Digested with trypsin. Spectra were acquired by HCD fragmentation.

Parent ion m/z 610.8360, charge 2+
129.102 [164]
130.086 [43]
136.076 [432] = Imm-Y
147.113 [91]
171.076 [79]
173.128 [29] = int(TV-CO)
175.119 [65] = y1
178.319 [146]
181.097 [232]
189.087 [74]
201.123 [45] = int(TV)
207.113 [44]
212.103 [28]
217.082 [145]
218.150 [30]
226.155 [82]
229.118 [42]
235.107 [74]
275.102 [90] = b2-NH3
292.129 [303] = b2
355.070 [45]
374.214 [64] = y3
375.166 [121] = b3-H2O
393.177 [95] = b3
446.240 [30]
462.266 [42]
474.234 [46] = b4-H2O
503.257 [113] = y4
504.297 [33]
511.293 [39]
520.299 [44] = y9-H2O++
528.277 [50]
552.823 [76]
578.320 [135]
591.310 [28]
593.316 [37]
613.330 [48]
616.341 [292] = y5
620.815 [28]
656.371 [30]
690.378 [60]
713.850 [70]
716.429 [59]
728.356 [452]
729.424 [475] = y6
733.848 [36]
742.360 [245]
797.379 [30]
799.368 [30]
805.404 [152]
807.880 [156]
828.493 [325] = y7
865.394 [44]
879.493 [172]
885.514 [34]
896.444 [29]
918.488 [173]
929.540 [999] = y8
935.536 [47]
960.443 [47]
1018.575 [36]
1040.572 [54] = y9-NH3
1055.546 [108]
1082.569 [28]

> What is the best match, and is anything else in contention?
1. YQTVILEQAR - 99%
Probably mixed in: REVLDDPKYGSQILAK, 3+, precursor 611.34. Ions: 147.113 [y1], 218.150 [y2], 613.330 [b5], 716.429 [y7], 728.356 [b6], 879.493 [y8]